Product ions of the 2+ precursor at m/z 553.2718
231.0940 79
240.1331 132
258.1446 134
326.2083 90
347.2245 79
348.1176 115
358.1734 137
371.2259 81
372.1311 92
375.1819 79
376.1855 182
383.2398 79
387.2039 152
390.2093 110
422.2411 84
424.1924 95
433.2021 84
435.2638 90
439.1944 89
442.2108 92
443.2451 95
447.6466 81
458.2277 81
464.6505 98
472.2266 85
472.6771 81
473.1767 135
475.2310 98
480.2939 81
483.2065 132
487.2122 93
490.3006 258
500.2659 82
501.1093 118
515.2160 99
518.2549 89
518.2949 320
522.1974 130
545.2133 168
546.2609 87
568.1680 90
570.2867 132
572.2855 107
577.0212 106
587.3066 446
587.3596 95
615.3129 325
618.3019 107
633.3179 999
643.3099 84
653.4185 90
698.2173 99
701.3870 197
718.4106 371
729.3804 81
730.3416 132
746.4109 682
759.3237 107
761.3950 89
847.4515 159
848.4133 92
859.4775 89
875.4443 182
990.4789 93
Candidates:
1. KEFLDIEDP, near certain
Mods: none
Mass error: -4.4 ppm
Share of listed intensity explained: 45%
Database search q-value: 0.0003
Ion assignments: y2 at 231.0940 | y7 at 848.4133 | b2 at 258.1446 | b4 at 518.2949 | b5 at 633.3179 | b6 at 746.4109 | b7 at 875.4443 | b8 at 990.4789 | b2-H2O at 240.1331 | b3-H2O at 387.2039 | b5-H2O at 615.3129 | b6-NH3 at 729.3804 | a4 at 490.3006 | a6 at 718.4106 | a7 at 847.4515 | int FLD at 376.1855

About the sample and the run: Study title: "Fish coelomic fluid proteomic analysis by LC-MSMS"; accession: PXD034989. The study characterises the proteome of rainbow trout coelomic fluid and looks for proteins that explain why salmonid eggs stay viable after ovulation. Coelomic fluid from three salmonid species was compared with ovarian fluid from non-salmonid fishes. Rainbow trout coelomic fluid was also fractionated by gel filtration and anion exchange, and the fractions that preserved egg viability were analysed. Enzymatic digestion was performed using trypsin. The mass spectrometer used for acquisition was timsTOF Pro.